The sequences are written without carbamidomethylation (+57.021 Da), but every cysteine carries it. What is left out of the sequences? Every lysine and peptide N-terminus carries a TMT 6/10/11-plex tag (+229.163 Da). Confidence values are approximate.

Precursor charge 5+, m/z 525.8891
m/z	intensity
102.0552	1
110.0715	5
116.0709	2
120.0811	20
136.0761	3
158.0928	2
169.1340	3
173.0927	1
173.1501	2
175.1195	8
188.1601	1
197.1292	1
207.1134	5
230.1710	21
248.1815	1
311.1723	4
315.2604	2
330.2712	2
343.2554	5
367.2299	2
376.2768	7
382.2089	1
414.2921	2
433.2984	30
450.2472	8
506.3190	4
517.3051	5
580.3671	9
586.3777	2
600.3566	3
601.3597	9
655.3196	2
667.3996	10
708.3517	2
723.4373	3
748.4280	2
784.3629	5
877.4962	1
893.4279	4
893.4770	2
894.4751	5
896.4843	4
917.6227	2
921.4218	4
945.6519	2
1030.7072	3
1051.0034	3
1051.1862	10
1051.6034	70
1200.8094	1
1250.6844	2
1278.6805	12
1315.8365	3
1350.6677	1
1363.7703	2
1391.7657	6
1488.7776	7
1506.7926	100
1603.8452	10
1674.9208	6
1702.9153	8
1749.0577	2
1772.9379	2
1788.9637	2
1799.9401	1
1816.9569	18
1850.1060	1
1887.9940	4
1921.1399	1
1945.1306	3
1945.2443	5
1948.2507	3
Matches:
1. HCQEHKLDPVNAASFGK | 0.99
Bonds covered: 15 of 16 | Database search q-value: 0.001
Labelled peaks:
* 376.2768 = y1
* 433.2984 = y2
* 580.3671 = y3
* 667.3996 = y4
* 367.2299 = b1
* 655.3196 = b3
* 784.3629 = b4
* 921.4218 = b5
* 1278.6805 = b6
* 1391.7657 = b7
* 1506.7926 = b8
* 1603.8452 = b9
* 1702.9153 = b10
* 1816.9569 = b11
* 1887.9940 = b12
* 1488.7776 = b8-H2O
* 1799.9401 = b11-NH3
* 893.4279 = a5
* 1250.6844 = a6
* 1363.7703 = a7
* 1674.9208 = a10
* 1788.9637 = a11
* 169.1340 = internal PV-CO
* 197.1292 = internal PV
* 311.1723 = internal PVN
* 382.2089 = internal PVNA
* 586.3777 = internal KLD
* 723.4373 = internal HKLD
* 102.0552 = imm(E)
* 110.0715 = imm(H)
* 120.0811 = imm(F)
* 230.1710 = intact tag

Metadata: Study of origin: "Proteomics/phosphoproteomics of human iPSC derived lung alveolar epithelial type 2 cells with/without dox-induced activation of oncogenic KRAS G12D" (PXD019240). The sample material stems from Homo sapiens. Sample details: strain: iPSC line with NKX2-1 GFP and SFTPC tdTomato reporters; material: iPSC-derived alveolar epithelial type 2 cells; genotype: doxycycline-inducible KRAS G12D in AAVS1; extract: whole proteome; tmt mix: doxycycline vs vehicle. Protease: trypsin. MS/MS acquired on Q Exactive HF-X. The software merged each recognised isotope cluster into one peak at charge 1.